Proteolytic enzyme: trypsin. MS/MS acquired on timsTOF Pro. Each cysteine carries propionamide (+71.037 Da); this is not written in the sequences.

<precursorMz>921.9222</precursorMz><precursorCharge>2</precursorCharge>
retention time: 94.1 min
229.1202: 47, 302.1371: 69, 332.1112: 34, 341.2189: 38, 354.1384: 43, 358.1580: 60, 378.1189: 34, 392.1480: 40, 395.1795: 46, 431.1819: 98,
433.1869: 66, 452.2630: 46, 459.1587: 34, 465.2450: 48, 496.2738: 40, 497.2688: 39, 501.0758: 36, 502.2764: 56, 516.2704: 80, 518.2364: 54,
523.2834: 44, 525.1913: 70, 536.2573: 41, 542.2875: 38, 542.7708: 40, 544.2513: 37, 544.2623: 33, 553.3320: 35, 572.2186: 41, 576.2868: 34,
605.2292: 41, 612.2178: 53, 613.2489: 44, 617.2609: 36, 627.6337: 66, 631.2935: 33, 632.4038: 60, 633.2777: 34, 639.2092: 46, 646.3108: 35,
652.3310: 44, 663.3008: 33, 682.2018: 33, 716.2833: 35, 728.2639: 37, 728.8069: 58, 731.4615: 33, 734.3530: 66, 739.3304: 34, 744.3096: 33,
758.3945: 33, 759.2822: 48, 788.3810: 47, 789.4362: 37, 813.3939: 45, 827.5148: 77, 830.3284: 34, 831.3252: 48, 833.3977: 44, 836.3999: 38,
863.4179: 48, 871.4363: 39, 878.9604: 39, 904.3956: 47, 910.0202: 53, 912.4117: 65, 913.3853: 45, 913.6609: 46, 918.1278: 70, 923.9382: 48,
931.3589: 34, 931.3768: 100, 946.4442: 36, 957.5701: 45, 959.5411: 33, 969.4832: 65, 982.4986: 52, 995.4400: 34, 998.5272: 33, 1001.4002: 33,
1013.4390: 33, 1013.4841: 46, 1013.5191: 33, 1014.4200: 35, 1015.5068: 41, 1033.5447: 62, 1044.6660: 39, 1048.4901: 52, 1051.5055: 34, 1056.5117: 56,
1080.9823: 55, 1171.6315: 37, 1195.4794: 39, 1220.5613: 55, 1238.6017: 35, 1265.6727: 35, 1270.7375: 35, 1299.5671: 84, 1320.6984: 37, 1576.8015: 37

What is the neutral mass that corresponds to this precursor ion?
The neutral mass is 1841.830 Da, from (m/z − 1.00728) × 2.

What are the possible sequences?
SDVEIPATVTAFSFEDD
Certainty: confident
Other candidates: none

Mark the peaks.
302.1371	b3
378.1189	y3
431.1819	b4
516.2704	a5
525.1913	y4
544.2623	b5
612.2178	y5
759.2822	y6
813.3939	b8
830.3284	y7
931.3768	y8
1013.5191	b10
1299.5671	y12

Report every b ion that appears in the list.
b3, b4, b5, b8 and b10.

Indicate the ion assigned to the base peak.
m/z 931.3768 is labelled y8, which refers to the last 8 residues (TAFSFEDD), charge 1+.

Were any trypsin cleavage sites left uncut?
Count: 0.